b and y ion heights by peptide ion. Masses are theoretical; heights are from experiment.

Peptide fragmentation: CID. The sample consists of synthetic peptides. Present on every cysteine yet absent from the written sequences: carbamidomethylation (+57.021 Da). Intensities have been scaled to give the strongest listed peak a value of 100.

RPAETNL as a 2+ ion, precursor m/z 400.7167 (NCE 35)
132.102	23	y1
227.624	2	b4++
246.145	14	y2
254.161	20	b2
278.148	3	b5++
325.198	6	b3
335.169	61	b6++
347.193	31	y3
454.241	40	b4
476.235	1	y4
547.272	8	y5
555.289	25	b5
669.331	100	b6

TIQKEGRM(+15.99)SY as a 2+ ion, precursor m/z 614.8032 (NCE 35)
343.198	17	b3
480.750	33	b8++
524.266	100	b9++
600.335	33	b5
629.271	100	y5
758.314	100	y6
813.458	17	b7
886.409	83	y7

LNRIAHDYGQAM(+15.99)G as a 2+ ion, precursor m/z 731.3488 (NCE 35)
223.075	2	y2
228.134	1	b2
294.112	11	y3
384.235	12	b3
410.725	1	b7++
422.170	2	y4
447.674	1	y8++
479.192	12	y5
483.193	4	y9++
497.319	19	b4
520.767	7	b9++
539.735	1	y10++
568.357	53	b5
584.797	34	b10++
617.785	15	y11++
620.315	84	b11++
642.255	49	y6
693.833	100	b12++
705.415	50	b6
757.282	15	y7
820.442	66	b7
894.341	38	y8
965.378	17	y9
983.506	38	b8
1040.527	15	b9
1078.462	6	y10
1168.586	24	b10
1234.563	2	y11
1239.623	14	b11

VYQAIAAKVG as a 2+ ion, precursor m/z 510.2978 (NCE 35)
175.108	8	y2
223.142	2	y5++
263.139	4	b2
279.684	2	y6++
303.203	9	y3
374.240	12	y4
379.232	11	y8++
391.198	13	b3
423.248	31	b8++
445.277	23	y5
460.764	22	y9++
462.235	19	b4
472.782	100	b9++
558.361	12	y6
575.319	23	b5
629.398	17	y7
646.356	15	b6
717.393	18	b7
757.457	11	y8
845.488	37	b8

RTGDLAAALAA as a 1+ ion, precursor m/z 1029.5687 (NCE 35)
315.178	2	b3
430.204	100	b4
543.289	7	b5
600.372	3	y7
614.326	7	b6
685.363	14	b7
715.398	1	y8
756.400	21	b8
869.484	27	b9
940.521	55	b10

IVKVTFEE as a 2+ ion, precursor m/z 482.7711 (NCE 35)
148.060	6	y1
213.160	27	b2
277.103	7	y2
341.255	5	b3
409.245	12	b7++
424.171	12	y3
426.229	10	y7++
440.323	6	b4
525.219	4	y4
541.371	14	b5
624.288	19	y5
688.439	9	b6
752.383	100	y6
817.482	28	b7
851.451	7	y7

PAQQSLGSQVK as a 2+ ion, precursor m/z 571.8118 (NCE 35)
169.097	5	b2
246.181	9	y2
297.156	38	b3
359.708	4	y7++
374.240	5	y3
423.738	1	y8++
425.214	30	b4
461.272	27	y4
487.767	31	y9++
512.246	15	b5
518.293	95	y5
523.285	13	y10++
625.330	17	b6
631.377	48	y6
682.352	11	b7
718.409	100	y7
769.384	3	b8
846.468	74	y8
897.442	14	b9
974.527	44	y9
996.511	22	b10
1045.564	24	y10